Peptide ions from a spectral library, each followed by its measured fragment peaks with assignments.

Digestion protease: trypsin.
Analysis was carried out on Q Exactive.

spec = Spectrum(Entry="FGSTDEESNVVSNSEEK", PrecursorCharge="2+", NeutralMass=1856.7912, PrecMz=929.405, productMz=[129.102, 148.559, 151.633, 157.258, 158.526, 172.295, 177.102, 202.209, 203.940, 203.947, 203.953, 203.956, 203.961, 203.965, 204.186, 205.097, 220.085, 223.180, 226.355, 240.332, 274.693, 276.155, 359.479, 363.169, 492.230, 606.273, 677.533, 693.306, 761.108, 792.375, 992.285, 1092.515, 1221.558, 1437.359, 1554.373, 1727.453, 1813.939], abundance=[9.9, 9.0, 6.2, 7.2, 6.8, 10.1, 8.1, 8.3, 36.5, 100.0, 21.9, 29.2, 23.5, 11.1, 6.6, 41.5, 6.1, 6.8, 7.2, 8.9, 7.8, 10.7, 8.4, 8.6, 8.6, 8.4, 8.6, 61.6, 9.3, 50.8, 7.8, 31.3, 16.3, 9.9, 8.2, 8.9, 8.9], assignment=["y1-H2O+", "", "", "", "", "", "a2+", "", "", "", "", "", "", "", "", "b2+", "", "", "", "", "", "y2+", "", "", "y4+", "y5+", "", "y6+", "", "y7+", "", "y10+", "y11+", "", "", "", ""])
Est. probability: 99%